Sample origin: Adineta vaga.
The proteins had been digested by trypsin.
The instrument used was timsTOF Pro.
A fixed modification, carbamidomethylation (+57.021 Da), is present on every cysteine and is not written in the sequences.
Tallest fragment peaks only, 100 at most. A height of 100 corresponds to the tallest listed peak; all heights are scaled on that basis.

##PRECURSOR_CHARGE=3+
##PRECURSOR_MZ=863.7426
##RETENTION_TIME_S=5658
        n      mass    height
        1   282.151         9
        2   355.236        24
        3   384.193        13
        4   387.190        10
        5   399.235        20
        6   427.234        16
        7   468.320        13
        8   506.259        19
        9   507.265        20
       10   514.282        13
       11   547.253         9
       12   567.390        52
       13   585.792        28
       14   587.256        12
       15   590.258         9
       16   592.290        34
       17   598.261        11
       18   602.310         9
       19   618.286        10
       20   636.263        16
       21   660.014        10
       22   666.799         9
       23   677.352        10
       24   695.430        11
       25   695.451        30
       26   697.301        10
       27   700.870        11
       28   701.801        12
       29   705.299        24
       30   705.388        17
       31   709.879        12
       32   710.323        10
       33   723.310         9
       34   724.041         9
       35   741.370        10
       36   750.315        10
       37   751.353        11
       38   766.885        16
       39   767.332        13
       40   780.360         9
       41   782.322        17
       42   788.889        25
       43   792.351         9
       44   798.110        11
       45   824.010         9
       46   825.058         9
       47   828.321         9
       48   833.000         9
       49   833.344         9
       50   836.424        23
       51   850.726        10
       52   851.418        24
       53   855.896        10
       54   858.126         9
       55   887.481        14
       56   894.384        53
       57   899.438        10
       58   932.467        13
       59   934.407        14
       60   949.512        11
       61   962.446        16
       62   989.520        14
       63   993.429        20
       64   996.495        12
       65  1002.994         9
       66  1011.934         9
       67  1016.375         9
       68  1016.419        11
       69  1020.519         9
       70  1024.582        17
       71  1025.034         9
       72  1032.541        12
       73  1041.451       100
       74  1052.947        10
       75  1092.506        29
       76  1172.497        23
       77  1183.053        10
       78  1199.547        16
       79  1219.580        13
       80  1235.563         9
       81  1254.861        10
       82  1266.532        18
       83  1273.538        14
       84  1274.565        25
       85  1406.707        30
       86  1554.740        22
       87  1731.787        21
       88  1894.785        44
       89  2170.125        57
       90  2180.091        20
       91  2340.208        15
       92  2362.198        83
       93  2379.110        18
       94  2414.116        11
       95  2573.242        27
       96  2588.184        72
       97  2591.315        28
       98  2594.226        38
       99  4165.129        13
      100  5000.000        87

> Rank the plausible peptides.
1. LIQLVQPTMYETMFDGDTPFDK - 0.99

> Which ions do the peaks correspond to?
355.236  b3
468.320  b4
506.259  y4
567.390  b5
695.451  b6
701.801  y12^2+
705.299  y6-NH3
894.384  y8
1011.934  y17^2+
1024.582  b9
1041.451  y9
1052.947  y18-NH3^2+
1172.497  y10
1273.538  y11
1894.785  y16

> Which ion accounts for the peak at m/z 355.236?
m/z 355.236, ion b3, the first 3 residues (LIQ), charge 1+.

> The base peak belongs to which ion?
m/z 1041.451 = y9; the last 9 residues (FDGDTPFDK), charge 1+.

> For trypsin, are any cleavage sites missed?
No missed cleavages.

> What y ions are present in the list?
y4, y8, y9, y10, y11, y12, y16 and y17.